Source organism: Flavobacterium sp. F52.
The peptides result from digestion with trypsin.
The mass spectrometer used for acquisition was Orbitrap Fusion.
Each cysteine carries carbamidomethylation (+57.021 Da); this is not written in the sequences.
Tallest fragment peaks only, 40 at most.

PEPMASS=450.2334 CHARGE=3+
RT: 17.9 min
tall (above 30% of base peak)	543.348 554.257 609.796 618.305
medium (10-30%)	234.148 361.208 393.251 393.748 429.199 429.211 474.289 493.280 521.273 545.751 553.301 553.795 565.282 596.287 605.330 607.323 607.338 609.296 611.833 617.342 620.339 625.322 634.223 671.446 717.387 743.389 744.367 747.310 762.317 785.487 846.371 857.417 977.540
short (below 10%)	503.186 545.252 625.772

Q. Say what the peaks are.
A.
y3 +VDK: 361.21
y4 +L: 474.29
y5 +M: 605.33
y7 +DH: 857.42
y7(2+): 429.21
y9(2+) +SY: 554.26
y10(2+) +K: 618.31
b6: 744.37
y9-18(2+): 545.25
y9-17(2+): 545.75
y10-18(2+): 609.30
y10-17(2+): 609.80
b7-18(2+): 429.20
internal SYDH: 503.19

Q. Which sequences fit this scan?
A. LKSYDHMLVDK
Chance of being right: 99%

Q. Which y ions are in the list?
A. y3, y4, y5, y7, y9 and y10.

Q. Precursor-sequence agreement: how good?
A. We calculate m/z 450.2358, so the error is -5.4 ppm.

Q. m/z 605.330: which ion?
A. At m/z 605.330: y5, corresponding to the last 5 residues (MLVDK), charge 1+.

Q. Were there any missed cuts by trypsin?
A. 1, on the C-terminal side of K2.